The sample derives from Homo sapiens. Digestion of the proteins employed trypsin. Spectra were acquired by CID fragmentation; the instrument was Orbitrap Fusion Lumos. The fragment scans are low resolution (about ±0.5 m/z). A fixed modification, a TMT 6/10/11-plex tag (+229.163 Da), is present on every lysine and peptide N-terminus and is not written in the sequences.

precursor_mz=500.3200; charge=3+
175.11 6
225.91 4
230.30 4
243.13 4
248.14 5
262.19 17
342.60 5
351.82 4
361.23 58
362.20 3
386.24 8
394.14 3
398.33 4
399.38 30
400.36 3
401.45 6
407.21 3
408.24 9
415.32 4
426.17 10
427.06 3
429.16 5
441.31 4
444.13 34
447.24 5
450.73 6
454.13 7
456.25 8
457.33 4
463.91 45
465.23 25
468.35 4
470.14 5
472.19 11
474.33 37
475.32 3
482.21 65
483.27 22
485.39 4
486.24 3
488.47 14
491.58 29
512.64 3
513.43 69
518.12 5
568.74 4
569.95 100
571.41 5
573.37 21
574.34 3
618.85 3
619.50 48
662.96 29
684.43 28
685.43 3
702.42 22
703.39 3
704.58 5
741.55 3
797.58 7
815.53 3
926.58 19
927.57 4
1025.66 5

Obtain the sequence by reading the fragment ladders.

The uncharged mass of the precursor at m/z 500.3200 (3+) is 1497.938 Da.

y ions in order from the C-terminus, measured from water plus a proton (19.018):
y1 175.11: +156.09 = R
y2 262.19: +87.08 = S
y3 361.23: +99.04 = V
y4 474.33: +113.10 = L/I
y5 573.37: +99.04 = V
y6 702.42: +129.05 = E
y7 815.53: +113.11 = L/I
Beyond the last y ion, up to the whole peptide (MH+): 683.42 = a gap that could be K(+229.16) + P, after taking off the terminal +229.16

b-ion series, N-terminus onward, starting at 1.007 (a proton):
b? 571.41: +570.40 = residues not identified by this step
b? 684.43: +113.02 = L/I
b? 797.58: +113.15 = L/I
b? 926.58: +129.00 = E
b? 1025.66: +99.08 = V

Reading, N- to C-terminus: (570.40 Da)LLEVLVSR (unresolved stretches are given as masses). Leu and Ile weigh the same, so both are written L.

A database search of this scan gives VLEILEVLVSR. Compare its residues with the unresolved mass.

570.40: [TMT6plex]-VLE, 570.358 by calculation
Calculated mass 1497.933 Da; observed 1497.938 Da.

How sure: very strong
Peak annotations:
y1	175.11
y2	262.19
y6^2	351.82
y3	361.23
y3 iso1	362.20
b5^2	399.38
y7^2	408.24
b6^2	463.91
y8^2	465.23
y4	474.33
y4 iso1	475.32
b7^2	513.43
b8^2	569.95
b3	571.41
y5	573.37
y5 iso1	574.34
b9^2	619.50
b10^2	662.96
b4	684.43
y6	702.42
y6 iso1	703.39
b5	797.58
y7	815.53
b6	926.58
b6 iso1	927.57
b7	1025.66